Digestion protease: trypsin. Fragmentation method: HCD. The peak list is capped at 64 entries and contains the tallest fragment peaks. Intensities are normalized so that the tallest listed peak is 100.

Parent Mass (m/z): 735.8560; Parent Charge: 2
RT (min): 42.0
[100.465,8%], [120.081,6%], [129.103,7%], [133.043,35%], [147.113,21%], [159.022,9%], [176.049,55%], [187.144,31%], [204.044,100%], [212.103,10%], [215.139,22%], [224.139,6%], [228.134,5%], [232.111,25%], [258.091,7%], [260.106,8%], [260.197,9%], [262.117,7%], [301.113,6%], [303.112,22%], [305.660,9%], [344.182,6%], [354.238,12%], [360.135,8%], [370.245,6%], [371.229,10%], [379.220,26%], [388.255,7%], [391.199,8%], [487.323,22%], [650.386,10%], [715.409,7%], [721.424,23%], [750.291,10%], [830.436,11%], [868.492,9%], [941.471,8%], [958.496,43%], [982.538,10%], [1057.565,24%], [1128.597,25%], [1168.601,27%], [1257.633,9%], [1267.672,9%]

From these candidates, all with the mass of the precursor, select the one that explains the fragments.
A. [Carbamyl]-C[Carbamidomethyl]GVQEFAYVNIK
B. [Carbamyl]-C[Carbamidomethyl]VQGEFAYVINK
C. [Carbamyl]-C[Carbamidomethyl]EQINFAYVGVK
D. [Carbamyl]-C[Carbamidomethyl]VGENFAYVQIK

Option D: [Carbamyl]-C[Carbamidomethyl]VGENFAYVQIK. How many b and y ions match? 5 for A, 5 for B, 3 for C and 14 for D.

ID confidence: strong
Peak labels: imm(F) = 120.08, y1-H2O = 129.10, imm(C(cam)) = 133.04, y1 = 147.11, a1 = 176.05, b1 = 204.04, int. VQ = 228.13, y2 = 260.20, int. NF = 262.12, int. GEN = 301.11, b2 = 303.11, b3 = 360.14, y3-H2O = 370.25, y3-NH3 = 371.23, y3 = 388.26, int. YVQ = 391.20, y4 = 487.32, y5 = 650.39, y6 = 721.42, b6 = 750.29, y7 = 868.49, y8 = 982.54, y10 = 1168.60, y11 = 1267.67